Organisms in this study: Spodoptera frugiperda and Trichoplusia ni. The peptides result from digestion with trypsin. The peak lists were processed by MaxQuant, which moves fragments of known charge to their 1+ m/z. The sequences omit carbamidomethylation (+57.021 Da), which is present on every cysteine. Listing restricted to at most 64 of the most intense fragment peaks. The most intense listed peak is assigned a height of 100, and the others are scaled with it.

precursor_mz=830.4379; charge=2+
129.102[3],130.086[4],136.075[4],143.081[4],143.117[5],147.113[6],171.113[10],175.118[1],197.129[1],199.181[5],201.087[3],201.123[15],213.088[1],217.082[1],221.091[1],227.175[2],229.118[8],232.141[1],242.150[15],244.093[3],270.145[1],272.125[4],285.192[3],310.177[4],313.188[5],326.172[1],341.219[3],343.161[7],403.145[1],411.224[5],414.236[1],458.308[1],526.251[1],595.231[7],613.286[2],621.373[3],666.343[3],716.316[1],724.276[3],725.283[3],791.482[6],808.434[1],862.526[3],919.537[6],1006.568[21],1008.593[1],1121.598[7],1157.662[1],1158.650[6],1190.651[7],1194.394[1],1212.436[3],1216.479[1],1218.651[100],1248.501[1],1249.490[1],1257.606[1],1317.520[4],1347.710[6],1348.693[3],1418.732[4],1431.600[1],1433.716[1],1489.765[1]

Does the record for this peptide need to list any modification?
No modifications to list.

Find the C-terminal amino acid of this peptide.
It is arginine (R).

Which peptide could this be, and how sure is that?
1) AVAAEPDSGAGLYLLGR - secure, 99%

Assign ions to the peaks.
Imm-Y 136.075, int. AA 143.081, a2 143.117, b2 171.113, y1 175.118, int. LL-CO 199.181, int. AE 201.087, int. PD 213.088, int. LL 227.175, y2 232.141, b3 242.150, int. AAE 272.125, a4 285.192, b4 313.188, y4 458.308, y5 621.373, y7 791.482, y9 919.537, y10 1006.568, y11 1121.598, y12 1218.651, y14 1418.732, y15 1489.765

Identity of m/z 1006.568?
The peak at m/z 1006.568 comes from y10, that is, the last 10 residues (SGAGLYLLGR), charge 1+.